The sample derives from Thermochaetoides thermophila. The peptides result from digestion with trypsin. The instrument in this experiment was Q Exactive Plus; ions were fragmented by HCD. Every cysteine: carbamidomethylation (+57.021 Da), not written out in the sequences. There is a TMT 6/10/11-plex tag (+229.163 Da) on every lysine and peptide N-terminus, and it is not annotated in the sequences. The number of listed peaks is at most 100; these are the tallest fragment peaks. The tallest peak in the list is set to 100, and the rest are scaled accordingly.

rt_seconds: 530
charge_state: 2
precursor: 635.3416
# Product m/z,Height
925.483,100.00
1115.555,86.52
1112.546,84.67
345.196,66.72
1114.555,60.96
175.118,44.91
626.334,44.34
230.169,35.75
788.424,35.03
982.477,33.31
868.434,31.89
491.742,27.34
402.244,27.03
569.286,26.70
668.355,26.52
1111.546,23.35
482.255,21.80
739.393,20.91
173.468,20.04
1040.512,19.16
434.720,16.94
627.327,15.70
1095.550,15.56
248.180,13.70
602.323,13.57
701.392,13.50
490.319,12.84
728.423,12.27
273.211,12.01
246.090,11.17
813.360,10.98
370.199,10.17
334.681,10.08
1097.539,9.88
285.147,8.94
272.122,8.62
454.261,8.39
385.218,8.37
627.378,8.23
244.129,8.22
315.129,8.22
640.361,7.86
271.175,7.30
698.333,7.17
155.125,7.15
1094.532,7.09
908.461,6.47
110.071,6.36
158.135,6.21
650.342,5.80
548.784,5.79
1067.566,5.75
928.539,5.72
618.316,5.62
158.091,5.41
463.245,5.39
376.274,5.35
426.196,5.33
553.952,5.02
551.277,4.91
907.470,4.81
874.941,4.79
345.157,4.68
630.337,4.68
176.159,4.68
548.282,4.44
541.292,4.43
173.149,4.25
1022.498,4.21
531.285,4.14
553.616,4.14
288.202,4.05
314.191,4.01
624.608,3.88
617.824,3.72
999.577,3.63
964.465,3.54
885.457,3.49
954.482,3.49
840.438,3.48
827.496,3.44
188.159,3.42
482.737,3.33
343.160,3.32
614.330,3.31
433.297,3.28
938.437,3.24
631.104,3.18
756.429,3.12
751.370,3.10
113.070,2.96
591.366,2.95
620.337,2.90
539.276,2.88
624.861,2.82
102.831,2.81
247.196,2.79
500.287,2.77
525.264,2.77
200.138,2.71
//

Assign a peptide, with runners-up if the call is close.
{"DHSVAENLR": "high"}

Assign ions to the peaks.
immonium H (110.071), y(1)-NH3 (158.091), y(1) (175.118), whole tag (230.169), y(2)-NH3 (271.175), y(2) (288.202), internal AEN (315.129), b(4)^2 (334.681), b(1) (345.196), b(5)^2 (370.199), y(3)-NH3 (385.218), y(3) (402.244), b(6)^2 (434.720), a(2) (454.261), y(8)^2 (463.245), b(2) (482.255), b(7)-H2O^2 (482.737), b(7)^2 (491.742), y(4) (531.285), b(8)-H2O^2 (539.276), a(3) (541.292), b(8)^2 (548.282), b(8)^2 isotope (548.784), b(3)-H2O (551.277), b(3) (569.286), y(5) (602.323), p-H2O^2 (626.334), a(4) (640.361), b(4)-H2O (650.342), b(4) (668.355), y(6) (701.392), b(5) (739.393), y(7) (788.424), a(6) (840.438), b(6) (868.434), y(8)-H2O (907.470), y(8)-NH3 (908.461), y(8) (925.483), a(7) (954.482), b(7)-H2O (964.465), b(7) (982.477), a(8) (1067.566), b(8) (1095.550)

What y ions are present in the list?
y1, y2, y3, y4, y5, y6, y7 and y8.

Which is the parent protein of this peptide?
Enoyl CoA hydratase-like protein (CTHT_0052590, G0SDQ2, Chaetomium thermophilum), residues 245 to 253.